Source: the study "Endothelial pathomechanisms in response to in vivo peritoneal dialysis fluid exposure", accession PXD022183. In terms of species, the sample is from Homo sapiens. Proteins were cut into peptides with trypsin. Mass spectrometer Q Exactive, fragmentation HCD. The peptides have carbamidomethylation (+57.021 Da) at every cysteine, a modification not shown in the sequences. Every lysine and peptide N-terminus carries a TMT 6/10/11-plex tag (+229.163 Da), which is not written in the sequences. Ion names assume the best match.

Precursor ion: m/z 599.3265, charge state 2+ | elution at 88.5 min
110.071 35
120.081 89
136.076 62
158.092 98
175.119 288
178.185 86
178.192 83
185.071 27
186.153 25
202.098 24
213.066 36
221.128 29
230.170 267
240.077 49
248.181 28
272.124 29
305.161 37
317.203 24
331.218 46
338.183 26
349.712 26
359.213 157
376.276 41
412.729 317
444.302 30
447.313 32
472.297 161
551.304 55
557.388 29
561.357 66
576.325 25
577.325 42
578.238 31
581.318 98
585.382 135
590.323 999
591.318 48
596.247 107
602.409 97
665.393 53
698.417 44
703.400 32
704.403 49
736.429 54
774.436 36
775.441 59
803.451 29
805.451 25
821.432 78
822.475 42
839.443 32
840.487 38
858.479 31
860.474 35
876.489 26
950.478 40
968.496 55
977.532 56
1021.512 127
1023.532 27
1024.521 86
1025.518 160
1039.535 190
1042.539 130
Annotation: y1 175.119; y2 338.183; y6 839.443; b1 359.213; b2 472.297; b3 585.382; b4 803.451; b5 860.474; b6 1023.532; y1-NH3 158.092; y4-NH3 596.247; a1 331.218; a2 444.302; a3 557.388; parent-H2O++ 590.323; immonium Y 136.076; intact tag 230.170
What it could be:
1. ELLW[+31.9898]GYR: probable, 90%
Calculated mass: 1196.6393 Da
Bond coverage: 6 of 6
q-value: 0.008
Neutral mass: 1196.638 Da
Stretches of unproven order: none